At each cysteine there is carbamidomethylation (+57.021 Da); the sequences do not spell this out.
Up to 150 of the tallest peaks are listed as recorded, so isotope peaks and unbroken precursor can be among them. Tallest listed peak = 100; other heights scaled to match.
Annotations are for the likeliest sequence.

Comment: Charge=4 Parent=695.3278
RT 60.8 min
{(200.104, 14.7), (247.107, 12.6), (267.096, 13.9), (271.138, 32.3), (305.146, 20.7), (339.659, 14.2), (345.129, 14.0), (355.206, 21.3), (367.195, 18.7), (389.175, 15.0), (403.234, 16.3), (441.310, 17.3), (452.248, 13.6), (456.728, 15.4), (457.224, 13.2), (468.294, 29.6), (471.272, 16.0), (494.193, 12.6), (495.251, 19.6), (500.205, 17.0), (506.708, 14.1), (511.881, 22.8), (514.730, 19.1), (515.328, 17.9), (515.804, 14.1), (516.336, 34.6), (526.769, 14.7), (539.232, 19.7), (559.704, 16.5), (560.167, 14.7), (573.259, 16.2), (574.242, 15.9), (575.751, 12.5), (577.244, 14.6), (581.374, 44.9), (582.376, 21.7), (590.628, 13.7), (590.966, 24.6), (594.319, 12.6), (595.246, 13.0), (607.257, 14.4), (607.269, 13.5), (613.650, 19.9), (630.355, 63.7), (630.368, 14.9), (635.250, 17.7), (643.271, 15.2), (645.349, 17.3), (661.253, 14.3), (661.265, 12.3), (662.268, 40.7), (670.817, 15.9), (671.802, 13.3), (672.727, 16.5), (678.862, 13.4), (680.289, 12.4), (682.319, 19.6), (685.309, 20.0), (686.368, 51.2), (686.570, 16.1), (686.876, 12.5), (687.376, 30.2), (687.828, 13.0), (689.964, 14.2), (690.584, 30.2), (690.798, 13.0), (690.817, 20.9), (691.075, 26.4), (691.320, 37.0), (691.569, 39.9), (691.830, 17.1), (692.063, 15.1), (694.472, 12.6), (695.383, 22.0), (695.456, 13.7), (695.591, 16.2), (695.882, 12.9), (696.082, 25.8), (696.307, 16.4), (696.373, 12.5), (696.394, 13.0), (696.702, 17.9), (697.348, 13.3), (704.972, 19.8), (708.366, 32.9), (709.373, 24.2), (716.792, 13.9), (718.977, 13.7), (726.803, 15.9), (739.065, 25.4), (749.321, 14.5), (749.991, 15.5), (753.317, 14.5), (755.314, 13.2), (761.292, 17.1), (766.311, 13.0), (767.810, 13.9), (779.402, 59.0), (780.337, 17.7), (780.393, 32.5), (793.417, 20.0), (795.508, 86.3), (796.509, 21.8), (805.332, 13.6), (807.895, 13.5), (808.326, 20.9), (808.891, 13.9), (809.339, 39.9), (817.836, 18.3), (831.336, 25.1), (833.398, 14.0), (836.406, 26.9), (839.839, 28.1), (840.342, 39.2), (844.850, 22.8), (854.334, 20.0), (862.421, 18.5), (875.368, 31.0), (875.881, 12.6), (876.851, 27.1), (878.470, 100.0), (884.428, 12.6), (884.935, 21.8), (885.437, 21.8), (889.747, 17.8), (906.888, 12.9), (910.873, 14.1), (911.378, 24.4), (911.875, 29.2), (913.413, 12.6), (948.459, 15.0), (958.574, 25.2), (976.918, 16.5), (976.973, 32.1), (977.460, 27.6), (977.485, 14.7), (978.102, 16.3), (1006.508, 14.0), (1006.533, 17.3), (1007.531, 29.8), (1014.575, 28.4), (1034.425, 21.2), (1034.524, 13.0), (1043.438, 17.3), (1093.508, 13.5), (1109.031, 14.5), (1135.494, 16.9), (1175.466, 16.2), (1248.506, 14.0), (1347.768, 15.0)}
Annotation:
  355.206 y3 +HAK
  468.294 y4 +L
  581.374 y5 +L
  795.508 y7 +TL
  958.574 y8 +Y
  643.271 b10++
  839.839 b13++ +YTE
  875.368 b14++ +A
  910.873 b15++ +A
  471.272 y8-NH3++
  577.244 b9-H2O++
  766.311 b12-H2O++
  831.336 b13-NH3++
  1034.425 b17-NH3++
  691.075 precursor-NH3++++
  582.376 y5 isotope
  691.320 precursor-NH3++++ isotope
  691.569 precursor-NH3++++ 2nd isotope
  796.509 y7 isotope
  840.342 b13++ isotope
  911.378 b15++ isotope
  911.875 b15++ 2nd isotope
Call: LCDLHKECDNYTEAAYTLLLHAK
ID confidence: 90%
Runners-up: none close
Mods: only the fixed ones
Chemical formula: C121H188N32O39S2
Calculated monoisotopic mass: 2777.3153 Da
Order not fixed by the main ion series: L1-N10, Y11-E13, T17-L18, H21-K23

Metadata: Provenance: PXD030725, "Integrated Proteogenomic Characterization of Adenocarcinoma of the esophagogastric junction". organism=Homo sapiens. The sample: material: esophagogastric junction tissue. Proteolytic enzyme: trypsin. Spectra were acquired on autoflex.